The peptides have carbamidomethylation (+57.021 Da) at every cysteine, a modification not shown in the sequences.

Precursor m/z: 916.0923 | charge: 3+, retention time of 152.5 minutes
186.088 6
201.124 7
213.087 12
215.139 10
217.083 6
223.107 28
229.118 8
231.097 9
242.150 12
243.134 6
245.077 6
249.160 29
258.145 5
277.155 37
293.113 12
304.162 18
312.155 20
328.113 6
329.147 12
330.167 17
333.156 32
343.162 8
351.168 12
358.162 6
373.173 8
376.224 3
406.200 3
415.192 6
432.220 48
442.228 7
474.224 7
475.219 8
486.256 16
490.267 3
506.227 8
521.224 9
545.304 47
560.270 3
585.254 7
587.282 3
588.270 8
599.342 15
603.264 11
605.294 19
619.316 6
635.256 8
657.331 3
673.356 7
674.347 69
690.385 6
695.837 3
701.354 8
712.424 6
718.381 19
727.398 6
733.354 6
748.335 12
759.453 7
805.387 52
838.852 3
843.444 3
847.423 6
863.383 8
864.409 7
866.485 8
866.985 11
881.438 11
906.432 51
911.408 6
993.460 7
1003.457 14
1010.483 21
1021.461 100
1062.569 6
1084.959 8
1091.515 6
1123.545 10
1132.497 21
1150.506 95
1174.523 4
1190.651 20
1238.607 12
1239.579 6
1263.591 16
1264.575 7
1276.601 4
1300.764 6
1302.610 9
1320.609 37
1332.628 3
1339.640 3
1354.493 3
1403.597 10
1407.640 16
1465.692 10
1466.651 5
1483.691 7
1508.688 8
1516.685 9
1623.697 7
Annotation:
mz,ion
304.16,y2 +ER
432.22,y3 +Q
545.30,y4 +I
674.35,y5 +E
805.39,y6 +M
906.43,y7 +T
1021.46,y8 +D
1150.51,y9 +E
1263.59,y10 +L
1320.61,y11 +G
1407.64,y12 +S
1508.69,y13 +T
277.16,b2 +YL
376.22,b3 +V
490.27,b4 +N
605.29,b5 +D
718.38,b6 +I
881.44,b7 +Y
1010.48,b8 +E
1339.64,b11 +LDT
1483.69,b13 +SG
415.19,y3-NH3
1003.46,y8-H2O
1132.50,y9-H2O
1302.61,y11-H2O
587.28,b5-H2O
588.27,b5-NH3
701.35,b6-NH3
864.41,b7-NH3
993.46,b8-NH3
1465.69,b13-H2O
249.16,a2
690.39,a6
201.12,internal-DI-CO
215.14,internal-EL-CO
217.08,internal-DT
229.12,internal-DI
242.15,internal-IQ
243.13,internal-EL
245.08,internal-ED
258.15,internal-SGL
293.11,internal-YE
312.16,internal-LDT-H2O
329.15,internal-VND
330.17,internal-LDT
343.16,internal-NDI
358.16,internal-ELD
406.20,internal-IYE
442.23,internal-LVND
475.22,internal-TMEI
506.23,internal-NDIY
521.22,internal-DIYE
Candidates, best first:
* YLVNDIYELDTSGLEDTMEIQER: 99%
Modified residues: none
Calculated mass: 2745.2691 Da
Error: -5.1 ppm
Share of listed intensity explained: 71%
Organism: Homo sapiens
Measured neutral mass: 2745.255 Da
Order not fixed by the main ion series: Y1-L2, L9-D10, E22-R23

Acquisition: The sample analysed here came from Homo sapiens. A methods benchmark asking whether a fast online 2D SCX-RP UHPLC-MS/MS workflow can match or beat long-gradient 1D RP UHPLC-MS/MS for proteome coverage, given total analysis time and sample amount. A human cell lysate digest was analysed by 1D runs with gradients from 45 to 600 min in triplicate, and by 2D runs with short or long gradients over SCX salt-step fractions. Sample details: run type: fraction series; material: cell lysate tryptic digest; method: 2D SCX-RP UHPLC-MS/MS, long gradients; fraction: SCX 10 mM salt step. Fragmented using HCD.